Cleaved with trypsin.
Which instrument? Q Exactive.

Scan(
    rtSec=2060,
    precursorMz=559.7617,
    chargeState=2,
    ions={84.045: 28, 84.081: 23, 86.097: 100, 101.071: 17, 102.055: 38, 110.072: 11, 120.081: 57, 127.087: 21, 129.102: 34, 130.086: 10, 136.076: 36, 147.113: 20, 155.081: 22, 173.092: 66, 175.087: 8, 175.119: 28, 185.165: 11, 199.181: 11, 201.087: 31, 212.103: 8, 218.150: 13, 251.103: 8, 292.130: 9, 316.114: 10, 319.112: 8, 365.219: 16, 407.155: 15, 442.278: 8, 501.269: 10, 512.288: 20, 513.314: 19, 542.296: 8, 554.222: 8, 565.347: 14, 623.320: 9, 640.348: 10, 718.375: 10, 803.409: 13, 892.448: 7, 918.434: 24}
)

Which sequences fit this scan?
AEDYQFFAK
Confidence in the match: almost certain, 99%
Alternatives: none

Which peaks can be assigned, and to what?
immonium E-18 (84.045), immonium K-17 (84.081), immonium Q (101.071), immonium E (102.055), immonium F (120.081), y1-18 (129.102), y1-17 (130.086), immonium Y (136.076), y1 (147.113), a2 (173.092), b2 (201.087), y2 (218.150), int. YQ (292.130), b3 (316.114), y3 (365.219), int. DYQ (407.155), y4 (512.288), int. DYQF (554.222), y5-17 (623.320), y5 (640.348), y6 (803.409), y7 (918.434)